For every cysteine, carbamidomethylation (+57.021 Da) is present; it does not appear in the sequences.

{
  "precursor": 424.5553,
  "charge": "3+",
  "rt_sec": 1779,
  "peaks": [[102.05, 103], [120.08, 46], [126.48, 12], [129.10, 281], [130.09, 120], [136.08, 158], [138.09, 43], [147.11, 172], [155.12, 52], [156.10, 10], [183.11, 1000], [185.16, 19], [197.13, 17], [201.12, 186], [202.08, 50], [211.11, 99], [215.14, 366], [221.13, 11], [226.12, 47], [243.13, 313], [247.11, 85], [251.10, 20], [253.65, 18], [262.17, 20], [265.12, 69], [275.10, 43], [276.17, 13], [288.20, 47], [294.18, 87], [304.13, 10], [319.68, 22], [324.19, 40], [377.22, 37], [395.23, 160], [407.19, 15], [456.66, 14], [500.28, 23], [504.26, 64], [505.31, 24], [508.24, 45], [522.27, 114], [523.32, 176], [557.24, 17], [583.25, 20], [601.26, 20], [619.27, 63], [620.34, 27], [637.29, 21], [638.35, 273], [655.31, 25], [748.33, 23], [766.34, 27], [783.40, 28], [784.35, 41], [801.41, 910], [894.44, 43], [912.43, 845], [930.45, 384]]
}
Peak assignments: 147.11 = y1 | 294.18 = y2 | 395.23 = y3 | 523.32 = y4 | 262.17 = y4++ | 638.35 = y5 | 319.68 = y5++ | 801.41 = y6 | 930.45 = y7 | 522.27 = y8++ | 129.10 = y1-H2O | 130.09 = y1-NH3 | 276.17 = y2-H2O | 377.22 = y3-H2O | 505.31 = y4-H2O | 253.65 = y4-NH3++ | 620.34 = y5-H2O | 783.40 = y6-H2O | 211.11 = b2-H2O | 324.19 = b3-H2O | 201.12 = a2 | 215.14 = internal LE-CO | 243.13 = internal LE | 407.19 = internal YDK | 508.24 = internal YDKT | 120.08 = F immonium | 136.08 = Y immonium
Best hit: EVLEYDKTFK, almost certain, 99%
Molecular formula: C59H90N12O19
Precursor error: -0.4 ppm
Explained intensity: 59%
Cleavages seen: 8 of 9
Source protein: Alkaline phosphatase (SMACR_01952, A0A8S8ZLL2)
Taxon: Sordaria macrospora
Stretches of unproven order: E1-V2

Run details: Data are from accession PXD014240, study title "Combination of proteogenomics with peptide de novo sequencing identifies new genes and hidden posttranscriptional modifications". The sample material stems from Sordaria macrospora. Sample details: strain: R19027 (wild type); genotype: wild type; genome: PRJNA391581; material: mycelium; time: 7 days; medium: BMM liquid medium; method: trypsin digestion, pH 8. Peptides were generated by digestion with trypsin.